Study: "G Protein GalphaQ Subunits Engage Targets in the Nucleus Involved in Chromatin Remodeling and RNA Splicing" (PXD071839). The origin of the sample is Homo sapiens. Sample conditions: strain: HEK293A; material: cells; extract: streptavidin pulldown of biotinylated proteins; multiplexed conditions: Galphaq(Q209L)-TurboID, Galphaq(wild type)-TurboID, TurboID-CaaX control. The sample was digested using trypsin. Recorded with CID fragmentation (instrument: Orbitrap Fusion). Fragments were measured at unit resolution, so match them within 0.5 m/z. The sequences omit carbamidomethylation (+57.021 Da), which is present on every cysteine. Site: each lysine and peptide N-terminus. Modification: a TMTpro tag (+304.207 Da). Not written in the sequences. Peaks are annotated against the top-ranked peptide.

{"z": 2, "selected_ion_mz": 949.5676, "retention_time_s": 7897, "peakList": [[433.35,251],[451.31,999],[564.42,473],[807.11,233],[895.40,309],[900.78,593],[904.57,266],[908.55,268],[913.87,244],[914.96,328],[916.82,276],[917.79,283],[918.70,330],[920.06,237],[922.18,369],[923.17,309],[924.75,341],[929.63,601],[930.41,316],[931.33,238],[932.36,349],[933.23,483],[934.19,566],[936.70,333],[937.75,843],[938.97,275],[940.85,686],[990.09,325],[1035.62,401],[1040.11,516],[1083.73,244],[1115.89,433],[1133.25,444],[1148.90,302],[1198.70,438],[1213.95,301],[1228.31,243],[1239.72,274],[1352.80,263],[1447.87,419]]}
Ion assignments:
y1 +K: 451.31
y8: 1239.72
y9 +L: 1352.80
b1 +Q: 433.35
b5: 936.70
b6 +V: 1035.62
b10: 1447.87
a5: 908.55
prec-H2O^2+: 940.85
Candidate: QILNYVNQAVK (prob. 99%)
PTMs: only the fixed ones; Molecular formula: C74[13C]14H146N18[15N]4O23; Matched intensity: 25%; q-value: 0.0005; Protein: Rho guanine nucleotide exchange factor 12 (ARHGEF12, Q9NZN5); Protein positions: 969-979; Taxon: Homo sapiens